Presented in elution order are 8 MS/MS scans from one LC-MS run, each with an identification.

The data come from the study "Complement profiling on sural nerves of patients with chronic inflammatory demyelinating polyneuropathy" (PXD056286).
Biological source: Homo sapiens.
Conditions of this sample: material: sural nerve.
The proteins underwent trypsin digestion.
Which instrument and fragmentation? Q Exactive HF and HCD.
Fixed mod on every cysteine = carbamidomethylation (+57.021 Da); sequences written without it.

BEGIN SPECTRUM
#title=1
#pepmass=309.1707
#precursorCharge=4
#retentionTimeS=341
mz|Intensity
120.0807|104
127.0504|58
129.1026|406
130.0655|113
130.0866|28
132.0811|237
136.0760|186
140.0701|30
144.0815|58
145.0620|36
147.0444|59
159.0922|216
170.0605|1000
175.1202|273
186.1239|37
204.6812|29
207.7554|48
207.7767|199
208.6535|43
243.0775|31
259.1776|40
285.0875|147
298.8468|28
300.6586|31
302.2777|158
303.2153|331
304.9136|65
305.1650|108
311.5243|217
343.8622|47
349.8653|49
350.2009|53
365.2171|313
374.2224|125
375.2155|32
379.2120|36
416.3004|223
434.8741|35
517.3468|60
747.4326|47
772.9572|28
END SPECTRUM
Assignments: 175.12: y1 +R | 303.22: y2 +K | 416.30: y3 +I | 208.65: y3++ | 517.35: y4 +T | 259.18: y4++ | 747.43: y6 +ET | 374.22: y6++ | 311.52: y8+++ +GK | 349.87: y9+++ +D | 365.22: y6-H2O++ | 304.91: precursor-NH3++++ | 159.09: imm. W | 350.20: y9+++ iso1
Leading candidate: WDGKETTIKR (near certain, 99%)
Matched intensity: 38%
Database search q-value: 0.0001
Order taken from the database: G3-K4, E5-T6

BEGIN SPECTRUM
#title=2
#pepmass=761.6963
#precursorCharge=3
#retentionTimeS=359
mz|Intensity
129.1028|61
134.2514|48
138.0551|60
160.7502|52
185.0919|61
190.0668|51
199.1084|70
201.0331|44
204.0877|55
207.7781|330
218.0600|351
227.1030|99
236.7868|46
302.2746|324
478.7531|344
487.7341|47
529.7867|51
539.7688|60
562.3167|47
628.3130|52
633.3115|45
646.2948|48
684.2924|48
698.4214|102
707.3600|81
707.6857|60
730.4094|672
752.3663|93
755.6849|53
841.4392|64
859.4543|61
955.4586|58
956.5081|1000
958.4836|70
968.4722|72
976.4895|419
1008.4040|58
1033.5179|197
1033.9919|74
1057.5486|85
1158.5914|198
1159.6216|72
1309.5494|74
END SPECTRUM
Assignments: 562.32: y5 | 730.41: y7 +PA | 859.45: y8 +E | 956.51: y9 +P | 478.75: y9++ | 1057.55: y10 +T | 1158.59: y11 +T | 976.49: y19++ | 1033.52: y20++ +N | 218.06: b2 +GC | 129.10: y1-H2O | 841.44: y8-H2O | 1008.40: b10-H2O | 1309.55: b13-H2O | 190.07: a2 | 755.68: precursor-H2O+++ | 185.09: int. PS | 199.11: int. TP | 227.10: int. PE
Leading candidate: GCNPSGHTQSVTTPEPAKEGTK (very likely, 90%)
Matched intensity: 67%
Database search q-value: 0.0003
Order taken from the database: G1-C2, P4-V11, P16-A17, K18-K22

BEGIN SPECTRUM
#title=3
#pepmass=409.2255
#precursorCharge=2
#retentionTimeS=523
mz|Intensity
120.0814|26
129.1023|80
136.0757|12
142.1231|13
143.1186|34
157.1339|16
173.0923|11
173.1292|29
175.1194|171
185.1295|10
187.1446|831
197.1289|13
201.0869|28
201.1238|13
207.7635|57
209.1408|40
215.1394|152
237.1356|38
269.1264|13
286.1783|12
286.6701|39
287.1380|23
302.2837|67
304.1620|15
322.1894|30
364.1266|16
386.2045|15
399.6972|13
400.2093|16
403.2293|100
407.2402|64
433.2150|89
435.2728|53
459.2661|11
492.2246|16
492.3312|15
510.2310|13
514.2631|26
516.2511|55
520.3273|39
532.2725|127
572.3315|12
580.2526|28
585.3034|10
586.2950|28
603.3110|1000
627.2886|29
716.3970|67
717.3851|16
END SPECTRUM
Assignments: 175.12: y1 +R | 304.16: y2 +E | 403.23: y3 +V | 532.27: y4 +E | 603.31: y5 +A | 716.40: y6 +L | 215.14: b2 +TL | 286.18: b3 +A | 287.14: y2-NH3 | 386.20: y3-NH3 | 514.26: y4-H2O | 585.30: y5-H2O | 197.13: b2-H2O | 187.14: a2 | 157.13: int. LA-CO | 173.09: int. AE-CO | 185.13: int. LA | 201.09: int. AE
Leading candidate: TLAEVER (near certain, 99%)
Matched intensity: 72%
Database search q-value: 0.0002
Order taken from the database: none

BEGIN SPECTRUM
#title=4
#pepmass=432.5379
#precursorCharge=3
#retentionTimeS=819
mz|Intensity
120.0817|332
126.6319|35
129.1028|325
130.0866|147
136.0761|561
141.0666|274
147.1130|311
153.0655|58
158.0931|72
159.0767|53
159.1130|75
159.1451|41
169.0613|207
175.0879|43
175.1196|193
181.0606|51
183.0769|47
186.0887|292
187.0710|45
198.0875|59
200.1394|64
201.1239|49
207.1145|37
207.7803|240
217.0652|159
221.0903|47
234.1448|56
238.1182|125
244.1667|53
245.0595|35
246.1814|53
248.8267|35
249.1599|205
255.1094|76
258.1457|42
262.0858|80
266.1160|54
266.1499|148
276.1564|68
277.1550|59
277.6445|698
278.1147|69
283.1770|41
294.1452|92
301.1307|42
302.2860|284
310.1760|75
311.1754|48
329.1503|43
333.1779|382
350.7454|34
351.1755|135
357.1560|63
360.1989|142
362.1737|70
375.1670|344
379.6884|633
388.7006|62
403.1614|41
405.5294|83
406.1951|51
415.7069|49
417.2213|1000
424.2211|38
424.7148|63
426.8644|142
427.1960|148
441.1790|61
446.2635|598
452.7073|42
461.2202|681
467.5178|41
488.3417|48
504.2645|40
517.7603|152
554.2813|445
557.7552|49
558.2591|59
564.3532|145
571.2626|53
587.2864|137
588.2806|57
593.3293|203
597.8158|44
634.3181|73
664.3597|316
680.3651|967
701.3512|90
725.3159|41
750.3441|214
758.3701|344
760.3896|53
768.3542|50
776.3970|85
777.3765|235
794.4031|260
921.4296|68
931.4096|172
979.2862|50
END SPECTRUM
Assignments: 175.12: y1 +R | 360.20: y3 +GQ | 417.22: y4 +G | 554.28: y5 +H | 277.64: y5++ | 701.35: y6 +F | 351.18: y6++ | 758.37: y7 +G | 379.69: y7++ | 921.43: y8 +Y | 461.22: y8++ | 517.76: y9++ +L | 262.09: b2 +M[Oxidation]N | 375.17: b3 +L | 158.09: y1-NH3 | 452.71: y8-NH3++ | 198.09: b2-CH4SO | 245.06: b2-NH3 | 357.16: b3-H2O | 426.86: precursor-NH3+++ | 120.08: imm. F | 136.08: imm. Y | 427.20: precursor-NH3+++ iso1
Leading candidate: M[Oxidation]NLYGFHGGQR (near certain, 99%)
Matched intensity: 41%
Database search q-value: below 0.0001
Order taken from the database: M1-N2, G9-Q10
Further peaks fit a co-eluting peptide: ANSFLGEK, charge 2, m/z 433.23; its peaks: 147.11: y1 | 186.09: b2 | 276.16: y2 | 333.18: y3 | 446.26: y4 | 593.33: y5 | 680.37: y6 | 794.40: y7

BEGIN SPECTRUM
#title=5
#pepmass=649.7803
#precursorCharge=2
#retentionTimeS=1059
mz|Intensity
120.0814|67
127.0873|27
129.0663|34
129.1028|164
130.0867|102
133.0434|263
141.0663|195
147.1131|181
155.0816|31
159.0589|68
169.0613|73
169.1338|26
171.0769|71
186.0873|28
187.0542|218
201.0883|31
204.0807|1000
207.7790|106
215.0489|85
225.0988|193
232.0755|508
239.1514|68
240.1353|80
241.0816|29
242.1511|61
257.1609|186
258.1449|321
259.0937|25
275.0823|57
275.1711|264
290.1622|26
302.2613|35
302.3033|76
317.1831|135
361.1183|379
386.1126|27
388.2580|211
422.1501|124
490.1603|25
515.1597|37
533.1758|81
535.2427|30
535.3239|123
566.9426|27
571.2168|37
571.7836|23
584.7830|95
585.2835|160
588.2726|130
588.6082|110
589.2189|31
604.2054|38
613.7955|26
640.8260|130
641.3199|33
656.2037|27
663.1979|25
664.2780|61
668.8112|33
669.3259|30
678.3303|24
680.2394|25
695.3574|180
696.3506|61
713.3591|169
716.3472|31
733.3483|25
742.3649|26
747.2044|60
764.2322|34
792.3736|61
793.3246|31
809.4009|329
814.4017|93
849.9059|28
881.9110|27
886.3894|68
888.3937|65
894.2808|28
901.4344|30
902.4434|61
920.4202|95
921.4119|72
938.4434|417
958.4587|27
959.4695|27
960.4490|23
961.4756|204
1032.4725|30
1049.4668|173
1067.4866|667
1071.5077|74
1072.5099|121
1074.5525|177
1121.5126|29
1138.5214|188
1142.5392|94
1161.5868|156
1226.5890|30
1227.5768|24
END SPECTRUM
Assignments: 147.11: y1 +K | 275.17: y2 +Q | 388.26: y3 +I | 535.32: y4 +F | 695.36: y5 +C | 809.40: y6 +N | 938.44: y7 +E | 1067.49: y8 +E | 1138.52: y9 +A | 232.08: b2 +CA | 361.12: b3 +E | 490.16: b4 +E | 604.21: b5 +N | 764.23: b6 +C | 129.10: y1-H2O | 130.09: y1-NH3 | 257.16: y2-H2O | 258.14: y2-NH3 | 678.33: y5-NH3 | 792.37: y6-NH3 | 920.42: y7-H2O | 921.41: y7-NH3 | 1049.47: y8-H2O | 747.20: b6-NH3 | 894.28: b7-NH3 | 133.04: a1 | 204.08: a2 | 201.09: int. AE | 241.08: int. EE-H2O | 242.15: int. IQ | 259.09: int. EE | 275.08: int. NC | 422.15: int. NCF | 120.08: imm. F
Leading candidate: CAEENCFIQK (near certain, 99%)
Matched intensity: 59%
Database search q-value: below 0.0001
Order taken from the database: none

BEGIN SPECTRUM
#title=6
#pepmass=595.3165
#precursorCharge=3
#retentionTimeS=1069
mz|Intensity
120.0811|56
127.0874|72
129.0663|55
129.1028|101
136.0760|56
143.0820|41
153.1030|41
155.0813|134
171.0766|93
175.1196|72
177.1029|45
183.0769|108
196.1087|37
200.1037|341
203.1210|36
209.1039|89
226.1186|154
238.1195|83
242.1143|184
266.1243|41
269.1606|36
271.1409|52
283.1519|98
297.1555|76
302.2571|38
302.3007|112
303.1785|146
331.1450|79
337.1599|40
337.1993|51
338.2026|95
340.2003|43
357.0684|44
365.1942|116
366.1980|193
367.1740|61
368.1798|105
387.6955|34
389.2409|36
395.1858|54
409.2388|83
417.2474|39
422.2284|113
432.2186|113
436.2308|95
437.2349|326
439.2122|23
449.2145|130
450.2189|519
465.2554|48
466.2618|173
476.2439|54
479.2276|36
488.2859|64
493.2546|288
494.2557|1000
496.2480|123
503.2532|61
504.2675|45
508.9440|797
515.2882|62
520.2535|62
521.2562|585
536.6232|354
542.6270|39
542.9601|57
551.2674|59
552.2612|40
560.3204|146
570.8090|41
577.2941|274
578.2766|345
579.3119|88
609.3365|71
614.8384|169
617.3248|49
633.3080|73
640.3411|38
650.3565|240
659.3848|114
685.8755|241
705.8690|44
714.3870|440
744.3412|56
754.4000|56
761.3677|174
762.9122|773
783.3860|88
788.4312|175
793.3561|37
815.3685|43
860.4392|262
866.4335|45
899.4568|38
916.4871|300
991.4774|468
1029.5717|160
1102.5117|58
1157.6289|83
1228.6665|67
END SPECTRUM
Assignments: 175.12: y1 +R | 303.18: y2 +Q | 432.22: y3 +E | 560.32: y4 +K | 659.38: y5 +V | 788.43: y6 +E | 916.49: y7 +Q | 1029.57: y8 +I | 515.29: y8++ | 1157.63: y9 +Q | 1228.67: y10 +A | 614.84: y10++ | 650.36: y11++ +A | 685.88: y12++ +A | 714.39: y13++ +G | 762.91: y14++ +P | 508.94: y14+++ | 542.63: y15+++ +T | 899.46: y7-NH3 | 570.81: y9-NH3++ | 705.87: y13-NH3++ | 754.40: y14-NH3++ | 242.11: b3-H2O | 226.12: int. PGA | 271.14: int. AAQ | 297.16: int. PGAA | 542.96: y15+++ iso1
Leading candidate: ASTPGAAAQIQEVKEQR (near certain, 99%)
Matched intensity: 35%
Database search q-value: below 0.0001
Order taken from the database: A1-S2
Further peaks fit a co-eluting peptide: AQMVQEDLEK, charge 2, m/z 595.79; its peaks: 200.10: b2 | 331.15: b3 | 389.24: y3 | 504.27: y4 | 633.31: y5 | 761.37: y6 | 860.44: y7 | 991.48: y8

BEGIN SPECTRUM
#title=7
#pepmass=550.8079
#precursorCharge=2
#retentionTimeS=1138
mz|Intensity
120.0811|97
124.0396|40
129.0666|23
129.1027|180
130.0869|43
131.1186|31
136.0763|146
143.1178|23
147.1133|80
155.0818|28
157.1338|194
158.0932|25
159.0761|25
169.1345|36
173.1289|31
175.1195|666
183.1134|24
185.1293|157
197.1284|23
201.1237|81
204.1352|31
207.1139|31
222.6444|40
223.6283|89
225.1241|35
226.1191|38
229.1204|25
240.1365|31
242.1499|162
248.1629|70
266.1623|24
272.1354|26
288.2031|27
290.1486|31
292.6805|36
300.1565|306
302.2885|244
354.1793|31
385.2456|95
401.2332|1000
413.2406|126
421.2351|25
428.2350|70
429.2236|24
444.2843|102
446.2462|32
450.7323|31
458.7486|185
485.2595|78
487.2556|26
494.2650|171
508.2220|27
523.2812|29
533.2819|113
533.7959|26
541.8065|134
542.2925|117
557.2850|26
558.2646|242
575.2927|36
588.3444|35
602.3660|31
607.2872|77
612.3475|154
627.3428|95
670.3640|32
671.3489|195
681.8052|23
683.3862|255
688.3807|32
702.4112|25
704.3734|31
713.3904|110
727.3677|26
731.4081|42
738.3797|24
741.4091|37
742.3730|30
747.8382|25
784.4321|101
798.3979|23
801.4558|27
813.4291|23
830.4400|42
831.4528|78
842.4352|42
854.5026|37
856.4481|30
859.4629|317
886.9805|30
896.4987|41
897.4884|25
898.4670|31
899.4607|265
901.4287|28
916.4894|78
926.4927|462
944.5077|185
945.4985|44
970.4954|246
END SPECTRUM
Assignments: 175.12: y1 +R | 290.15: y2 +D | 446.25: y3 +R | 575.29: y4 +E | 688.38: y5 +I | 801.46: y6 +L | 401.23: y6++ | 916.49: y7 +D | 458.75: y7++ | 494.27: y8++ +A | 185.13: b2 +LA | 300.16: b3 +D | 413.24: b4 +L | 926.49: b8 | 158.09: y1-NH3 | 272.14: y2-H2O | 428.24: y3-H2O | 429.22: y3-NH3 | 557.29: y4-H2O | 558.26: y4-NH3 | 670.36: y5-H2O | 671.35: y5-NH3 | 784.43: y6-NH3 | 898.47: y7-H2O | 899.46: y7-NH3 | 970.50: y8-NH3 | 485.26: y8-H2O++ | 157.13: a2 | 385.25: a4 | 541.81: precursor-H2O++ | 542.29: precursor-NH3++ | 201.12: int. DL-CO | 229.12: int. DL
Leading candidate: LADLIERDR (near certain, 99%)
Matched intensity: 57%
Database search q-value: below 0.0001
Order taken from the database: none

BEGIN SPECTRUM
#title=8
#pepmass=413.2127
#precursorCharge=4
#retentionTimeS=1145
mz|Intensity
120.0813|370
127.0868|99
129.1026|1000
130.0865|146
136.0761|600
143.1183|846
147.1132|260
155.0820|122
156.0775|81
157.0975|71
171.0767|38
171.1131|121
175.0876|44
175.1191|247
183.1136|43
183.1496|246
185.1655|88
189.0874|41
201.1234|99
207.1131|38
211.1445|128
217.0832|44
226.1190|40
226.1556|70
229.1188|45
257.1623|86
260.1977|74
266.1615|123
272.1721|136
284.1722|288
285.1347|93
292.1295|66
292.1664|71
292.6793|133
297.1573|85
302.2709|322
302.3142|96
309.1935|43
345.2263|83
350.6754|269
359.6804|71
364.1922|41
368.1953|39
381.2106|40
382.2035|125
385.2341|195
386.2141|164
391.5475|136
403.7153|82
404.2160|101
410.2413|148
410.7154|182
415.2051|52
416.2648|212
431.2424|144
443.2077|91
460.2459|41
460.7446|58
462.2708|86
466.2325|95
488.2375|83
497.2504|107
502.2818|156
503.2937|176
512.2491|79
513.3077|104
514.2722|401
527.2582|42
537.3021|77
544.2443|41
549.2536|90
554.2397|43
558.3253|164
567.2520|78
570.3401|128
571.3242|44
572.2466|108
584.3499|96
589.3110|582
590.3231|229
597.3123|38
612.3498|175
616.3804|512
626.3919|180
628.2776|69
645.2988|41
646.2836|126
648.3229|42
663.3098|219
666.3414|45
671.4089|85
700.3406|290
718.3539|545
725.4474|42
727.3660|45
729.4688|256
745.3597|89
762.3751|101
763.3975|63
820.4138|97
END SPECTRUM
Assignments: 147.11: y1 +K | 284.17: y2 +H | 431.24: y3 +F | 502.28: y4 +A | 589.31: y5 +S | 718.35: y6 +E | 359.68: y6++ | 466.23: y9++ +GGV | 171.11: b2 +GL | 462.27: b4 +KY | 129.10: y1-H2O | 130.09: y1-NH3 | 266.16: y2-H2O | 700.34: y6-H2O | 350.68: y6-H2O++ | 143.12: a2 | 443.21: int. SAFH | 120.08: imm. F | 136.08: imm. Y
Leading candidate: GLKYQEGGVESAFHK (near certain, 99%)
Matched intensity: 41%
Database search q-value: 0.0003
Order taken from the database: G1-L2, K3-Y4, Q5-E6, G7-V9